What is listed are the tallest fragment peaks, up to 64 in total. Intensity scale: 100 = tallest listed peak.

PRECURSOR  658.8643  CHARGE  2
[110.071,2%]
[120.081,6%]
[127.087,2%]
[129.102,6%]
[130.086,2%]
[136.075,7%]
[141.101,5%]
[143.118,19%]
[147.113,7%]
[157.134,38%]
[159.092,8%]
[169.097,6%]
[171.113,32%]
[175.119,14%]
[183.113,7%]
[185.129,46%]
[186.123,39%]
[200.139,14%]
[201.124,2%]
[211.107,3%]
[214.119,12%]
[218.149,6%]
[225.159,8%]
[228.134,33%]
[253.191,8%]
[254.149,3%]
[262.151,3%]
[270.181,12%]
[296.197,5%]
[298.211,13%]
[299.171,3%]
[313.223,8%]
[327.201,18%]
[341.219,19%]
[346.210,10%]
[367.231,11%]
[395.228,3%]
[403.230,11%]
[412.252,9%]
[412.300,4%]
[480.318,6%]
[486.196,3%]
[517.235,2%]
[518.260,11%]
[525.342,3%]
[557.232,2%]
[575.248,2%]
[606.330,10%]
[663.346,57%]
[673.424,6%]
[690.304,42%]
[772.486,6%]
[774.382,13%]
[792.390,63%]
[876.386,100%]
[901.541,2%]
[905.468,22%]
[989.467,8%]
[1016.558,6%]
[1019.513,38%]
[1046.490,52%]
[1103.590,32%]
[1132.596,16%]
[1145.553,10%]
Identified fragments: 147.11 (y1 +K) | 218.15 (y2 +A) | 346.21 (y4 +GA) | 606.33 (y6 +PY) | 663.35 (y7 +G) | 792.39 (y8 +E) | 905.47 (y9 +I) | 1019.51 (y10 +N) | 1132.60 (y11 +L) | 185.13 (b2 +AL) | 298.21 (b3 +L) | 412.25 (b4 +N) | 525.34 (b5 +I) | 129.10 (y1-H2O) | 130.09 (y1-NH3) | 200.14 (y2-H2O) | 201.12 (y2-NH3) | 774.38 (y8-H2O) | 395.23 (b4-NH3) | 157.13 (a2) | 341.22 (internal-LLN) | 136.08 (Imm-Y)
Candidate: ALLNIEGPYGAAK (secure, 99%)
Mods: none
Measured neutral mass: 1315.714 Da
Order taken from the database: A1-L2, P8-Y9, G10-A11

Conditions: The sample was obtained from Sordaria macrospora. The sample: material: mycelium; medium: biomalt maize medium (BMM), liquid; time: 3 days growth; extract: anti-TagRFP-T pulldown, in-gel tryptic digest. The peptides come from proteins digested with trypsin. For these measurements the instrument was Q Exactive HF. Fragment m/z values are singly charged equivalents where a charge could be assigned, and as recorded otherwise.